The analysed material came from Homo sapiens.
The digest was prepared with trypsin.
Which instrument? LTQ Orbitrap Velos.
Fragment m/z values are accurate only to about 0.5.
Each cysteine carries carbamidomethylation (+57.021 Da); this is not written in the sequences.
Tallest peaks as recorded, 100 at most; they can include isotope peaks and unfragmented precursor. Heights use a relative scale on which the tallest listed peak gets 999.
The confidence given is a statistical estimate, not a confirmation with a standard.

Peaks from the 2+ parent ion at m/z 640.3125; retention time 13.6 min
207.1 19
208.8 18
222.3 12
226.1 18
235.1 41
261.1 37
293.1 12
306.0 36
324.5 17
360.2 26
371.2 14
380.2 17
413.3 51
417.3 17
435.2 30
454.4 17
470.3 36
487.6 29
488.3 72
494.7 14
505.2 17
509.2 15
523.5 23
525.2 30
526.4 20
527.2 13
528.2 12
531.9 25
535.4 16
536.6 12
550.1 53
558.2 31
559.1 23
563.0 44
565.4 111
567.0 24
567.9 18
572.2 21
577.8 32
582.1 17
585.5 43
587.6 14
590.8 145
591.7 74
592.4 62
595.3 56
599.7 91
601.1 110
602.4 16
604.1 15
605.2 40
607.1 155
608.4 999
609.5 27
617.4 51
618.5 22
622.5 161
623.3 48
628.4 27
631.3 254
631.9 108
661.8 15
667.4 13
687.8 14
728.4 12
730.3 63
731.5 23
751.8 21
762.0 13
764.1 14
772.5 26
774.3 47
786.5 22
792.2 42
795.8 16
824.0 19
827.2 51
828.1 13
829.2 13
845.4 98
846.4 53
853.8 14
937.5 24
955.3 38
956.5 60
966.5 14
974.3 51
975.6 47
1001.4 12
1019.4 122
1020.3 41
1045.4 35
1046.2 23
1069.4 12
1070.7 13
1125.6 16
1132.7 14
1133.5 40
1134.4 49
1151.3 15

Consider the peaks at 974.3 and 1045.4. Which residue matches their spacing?
Subtraction gives 71.1, which matches the residue mass of alanine (A) (71.0).

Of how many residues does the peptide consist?
It contains 11 residues.

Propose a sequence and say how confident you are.
M[+15.9949]SAEDIEKVNK
Match confidence: 0.99

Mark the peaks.
235.1 (b2+) | 261.1 (y2+) | 306.0 (b3+) | 360.2 (y3+) | 435.2 (b4+) | 488.3 (y4+) | 550.1 (b5+) | 617.4 (y5+) | 618.5 (y5+ 13C) | 631.3 (precursor-H2O++) | 730.3 (y6+) | 774.3 (b7-H2O+) | 792.2 (b7+) | 845.4 (y7+) | 846.4 (y7+ 13C) | 956.5 (y8-H2O+) | 974.3 (y8+) | 1019.4 (b9+) | 1020.3 (b9+ 13C) | 1045.4 (y9+) | 1046.2 (y9+ 13C) | 1133.5 (b10+)